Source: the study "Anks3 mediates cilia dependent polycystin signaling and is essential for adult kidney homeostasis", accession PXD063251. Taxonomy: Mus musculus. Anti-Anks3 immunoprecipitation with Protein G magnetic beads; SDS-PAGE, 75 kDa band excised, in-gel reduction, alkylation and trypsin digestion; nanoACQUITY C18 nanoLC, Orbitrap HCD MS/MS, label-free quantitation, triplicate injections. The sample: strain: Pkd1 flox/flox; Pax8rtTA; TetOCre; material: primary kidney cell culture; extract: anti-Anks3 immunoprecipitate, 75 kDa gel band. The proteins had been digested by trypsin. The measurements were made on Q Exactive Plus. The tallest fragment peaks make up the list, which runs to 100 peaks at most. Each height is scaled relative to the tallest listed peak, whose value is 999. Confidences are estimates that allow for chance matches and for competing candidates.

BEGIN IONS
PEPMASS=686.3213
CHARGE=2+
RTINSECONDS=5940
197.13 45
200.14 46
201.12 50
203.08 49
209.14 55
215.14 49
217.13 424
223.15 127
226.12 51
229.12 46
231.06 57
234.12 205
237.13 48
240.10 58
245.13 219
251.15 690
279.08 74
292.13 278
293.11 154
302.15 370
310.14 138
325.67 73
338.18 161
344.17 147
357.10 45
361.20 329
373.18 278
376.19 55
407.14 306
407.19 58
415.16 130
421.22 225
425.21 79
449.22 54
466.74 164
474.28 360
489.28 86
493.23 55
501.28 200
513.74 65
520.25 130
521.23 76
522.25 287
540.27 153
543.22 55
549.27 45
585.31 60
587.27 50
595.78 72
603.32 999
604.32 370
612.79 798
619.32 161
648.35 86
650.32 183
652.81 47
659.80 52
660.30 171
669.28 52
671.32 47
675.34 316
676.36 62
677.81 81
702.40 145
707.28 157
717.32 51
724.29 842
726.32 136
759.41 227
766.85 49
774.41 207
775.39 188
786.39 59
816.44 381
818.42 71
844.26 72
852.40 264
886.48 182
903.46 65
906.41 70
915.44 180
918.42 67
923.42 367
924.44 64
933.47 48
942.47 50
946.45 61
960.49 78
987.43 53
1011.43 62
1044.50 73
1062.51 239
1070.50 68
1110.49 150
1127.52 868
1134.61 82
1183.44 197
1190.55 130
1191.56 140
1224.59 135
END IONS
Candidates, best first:
#1 FPGFAKPGMEQY	0.99
Chemical formula: C65H90N14O17S; Precursor error: -3.5 ppm; Matched intensity: 45%; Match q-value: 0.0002; Protein: Sorting nexin-9 (Snx9, Q91VH2); Neutral mass: 1370.628 Da; Termini: one end was not made by the enzyme
What each peak is: {"y2": 310.14, "y6": 724.29, "y7": 852.40, "y8": 923.42, "y9": 1070.50, "y10": 1127.52, "y11": 1224.59, "y11++": 612.79, "b2": 245.13, "b3": 302.15, "b4": 449.22, "b5": 520.25, "b6": 648.35, "b9": 933.47, "b10": 1062.51, "b11": 1190.55, "b11++": 595.78, "y2-H2O": 292.13, "y2-NH3": 293.11, "y6-NH3": 707.28, "y8-NH3": 906.41, "y10-NH3": 1110.49, "b9-H2O": 915.44, "b10-H2O": 1044.50, "b11-NH3++": 587.27, "a2": 217.13, "a4": 421.22, "precursor-NH3++": 677.81, "internal PGFA": 373.18, "internal PGME": 415.16, "internal PGFAK": 501.28, "internal PGMEQ": 543.22, "b11 isotope": 1191.56}